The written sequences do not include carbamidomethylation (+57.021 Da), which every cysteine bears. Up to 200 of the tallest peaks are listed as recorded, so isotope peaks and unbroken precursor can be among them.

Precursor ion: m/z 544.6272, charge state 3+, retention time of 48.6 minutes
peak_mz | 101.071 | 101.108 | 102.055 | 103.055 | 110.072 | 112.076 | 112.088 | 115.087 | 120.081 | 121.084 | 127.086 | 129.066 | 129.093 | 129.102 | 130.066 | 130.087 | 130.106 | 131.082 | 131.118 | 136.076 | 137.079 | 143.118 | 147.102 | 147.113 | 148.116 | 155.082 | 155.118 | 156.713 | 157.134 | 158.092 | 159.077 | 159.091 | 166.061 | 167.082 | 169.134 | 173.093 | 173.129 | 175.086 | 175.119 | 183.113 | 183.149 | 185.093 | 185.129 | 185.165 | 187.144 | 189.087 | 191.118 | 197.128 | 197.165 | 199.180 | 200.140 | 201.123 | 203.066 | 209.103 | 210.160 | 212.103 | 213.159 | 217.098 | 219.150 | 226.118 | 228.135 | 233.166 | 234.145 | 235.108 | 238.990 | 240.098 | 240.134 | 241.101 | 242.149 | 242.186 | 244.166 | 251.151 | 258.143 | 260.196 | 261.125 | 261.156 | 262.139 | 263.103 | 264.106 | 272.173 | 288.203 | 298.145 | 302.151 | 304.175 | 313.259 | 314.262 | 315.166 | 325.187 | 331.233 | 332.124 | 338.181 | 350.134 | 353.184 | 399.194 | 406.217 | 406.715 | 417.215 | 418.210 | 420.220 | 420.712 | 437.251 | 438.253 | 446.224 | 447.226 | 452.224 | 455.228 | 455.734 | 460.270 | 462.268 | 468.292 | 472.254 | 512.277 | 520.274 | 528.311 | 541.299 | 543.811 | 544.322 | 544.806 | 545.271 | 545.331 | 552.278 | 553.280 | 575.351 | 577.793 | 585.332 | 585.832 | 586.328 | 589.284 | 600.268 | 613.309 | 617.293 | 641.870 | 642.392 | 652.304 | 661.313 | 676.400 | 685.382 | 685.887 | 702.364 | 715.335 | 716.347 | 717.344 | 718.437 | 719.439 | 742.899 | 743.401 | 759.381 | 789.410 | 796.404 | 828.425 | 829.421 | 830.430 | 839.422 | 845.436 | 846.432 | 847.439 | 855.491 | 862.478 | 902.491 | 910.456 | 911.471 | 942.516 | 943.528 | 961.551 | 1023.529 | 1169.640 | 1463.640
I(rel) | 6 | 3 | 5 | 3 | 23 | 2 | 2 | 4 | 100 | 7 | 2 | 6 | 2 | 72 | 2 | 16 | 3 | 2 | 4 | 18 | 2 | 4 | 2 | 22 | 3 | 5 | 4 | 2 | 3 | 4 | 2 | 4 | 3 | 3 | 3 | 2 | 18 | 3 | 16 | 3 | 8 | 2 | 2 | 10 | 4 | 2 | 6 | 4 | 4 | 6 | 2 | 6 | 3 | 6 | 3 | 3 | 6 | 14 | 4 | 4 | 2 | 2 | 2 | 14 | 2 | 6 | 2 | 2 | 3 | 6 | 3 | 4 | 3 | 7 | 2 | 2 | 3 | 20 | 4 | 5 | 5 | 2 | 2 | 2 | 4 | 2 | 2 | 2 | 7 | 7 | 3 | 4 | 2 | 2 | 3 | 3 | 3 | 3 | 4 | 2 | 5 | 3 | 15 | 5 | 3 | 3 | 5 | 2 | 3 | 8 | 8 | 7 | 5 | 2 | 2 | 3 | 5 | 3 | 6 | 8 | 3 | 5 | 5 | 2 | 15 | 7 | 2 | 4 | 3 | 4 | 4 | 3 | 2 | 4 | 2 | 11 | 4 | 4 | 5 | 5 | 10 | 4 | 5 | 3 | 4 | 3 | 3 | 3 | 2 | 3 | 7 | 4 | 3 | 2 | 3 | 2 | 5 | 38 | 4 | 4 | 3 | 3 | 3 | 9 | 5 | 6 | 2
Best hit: FDSIGGLSHHIHALK (almost certain, 99%)
Bonds covered: 12 of 14
Protein match: ATPase family AAA domain-containing protein 2B (ATAD2B, Q9ULI0)
Taxon: Homo sapiens
Measured neutral mass: 1630.860 Da
Peak identities: 101.108 [imm(K)], 110.072 [imm(H)], 120.081 [imm(F)], 121.084 [imm(F) M+1], 129.102 [y1-H2O], 130.087 [y1-NH3], 130.106 [y1-H2O M+1], 147.113 [y1], 148.116 [y1 M+1], 228.135 [IGG internal], 235.108 [a2], 240.134 [SIG-H2O internal], 242.186 [y2-H2O], 258.143 [SIG internal], 260.196 [y2], 263.103 [b2], 264.106 [b2 M+1], 315.166 [SIGG internal], 331.233 [y3], 332.124 [b3-H2O], 338.181 [LSH internal], 350.134 [b3], 468.292 [y4], 528.311 [y9^2], 585.332 [y11^2], 585.832 [y11^2 M+1], 586.328 [y11^2 M+2], 641.870 [y12^2], 685.382 [y13^2], 685.887 [y13^2 M+1], 718.437 [y6], 719.439 [y6 M+1], 742.899 [y14^2], 743.401 [y14^2 M+1], 855.491 [y7], 942.516 [y8], 1169.640 [y11]
Probably mixed in: KVWTITSVR (2+), giving 175.119 [y1], 462.268 [y4], 575.351 [y5], 676.400 [y6], 862.478 [y7]

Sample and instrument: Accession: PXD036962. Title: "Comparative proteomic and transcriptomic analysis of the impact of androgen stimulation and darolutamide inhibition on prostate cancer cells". The sample under study is from Homo sapiens. Digestion was done with trypsin. Setup: Q Exactive Plus, HCD.